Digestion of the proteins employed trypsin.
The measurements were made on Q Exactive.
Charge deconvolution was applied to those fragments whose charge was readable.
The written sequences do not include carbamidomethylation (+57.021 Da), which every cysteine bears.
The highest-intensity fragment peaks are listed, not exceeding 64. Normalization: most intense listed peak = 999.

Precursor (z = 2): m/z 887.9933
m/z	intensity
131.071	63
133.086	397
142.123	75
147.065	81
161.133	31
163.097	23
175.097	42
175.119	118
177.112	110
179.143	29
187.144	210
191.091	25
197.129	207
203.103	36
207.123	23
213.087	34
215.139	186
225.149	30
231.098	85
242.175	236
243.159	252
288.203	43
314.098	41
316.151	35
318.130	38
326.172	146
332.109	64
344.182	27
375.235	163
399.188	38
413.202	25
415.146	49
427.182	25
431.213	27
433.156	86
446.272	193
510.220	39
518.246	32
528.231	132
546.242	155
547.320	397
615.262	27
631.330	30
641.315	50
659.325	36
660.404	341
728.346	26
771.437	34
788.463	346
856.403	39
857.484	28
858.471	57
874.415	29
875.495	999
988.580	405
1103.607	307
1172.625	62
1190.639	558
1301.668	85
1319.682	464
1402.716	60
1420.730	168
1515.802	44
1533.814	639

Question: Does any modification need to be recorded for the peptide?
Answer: No, nothing to report.

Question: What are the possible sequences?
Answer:
1. LKITESDLSQLTASIR, 90%

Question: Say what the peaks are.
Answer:
- 175.119: y1
- 288.203: y2
- 375.235: y3
- 446.272: y4
- 547.320: y5
- 660.404: y6
- 788.463: y7
- 875.495: y8
- 988.580: y9
- 1103.607: y10
- 1190.639: y11
- 1319.682: y12
- 1420.730: y13
- 1533.814: y14
- 771.437: y7-NH3
- 857.484: y8-H2O
- 858.471: y8-NH3
- 1172.625: y11-H2O
- 1301.668: y12-H2O
- 1402.716: y13-H2O
- 1515.802: y14-H2O
- 187.144: int(IT-CO)
- 197.129: int(IT-H2O)
- 203.103: int(TE-CO)
- 213.087: int(TE-H2O)
- 215.139: int(IT)
- 231.098: int(TE)
- 314.098: int(ESD-H2O)
- 316.151: int(SDL)
- 318.130: int(TES)
- 326.172: int(ITE-H2O)
- 332.109: int(ESD)
- 344.182: int(ITE)
- 431.213: int(ITES)
- 433.156: int(TESD)

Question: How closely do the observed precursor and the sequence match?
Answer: Using the theoretical m/z of 887.9991, one obtains an error of -6.5 ppm.

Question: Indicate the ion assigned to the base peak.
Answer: The peak at m/z 875.495 is assigned to y8, which represents the last 8 residues (SQLTASIR), charge 1+.

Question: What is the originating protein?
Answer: Filamin-C (FLNC, Q14315, Homo sapiens), residues 1967 to 1982.

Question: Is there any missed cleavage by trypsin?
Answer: Missed sites: 1, after K2.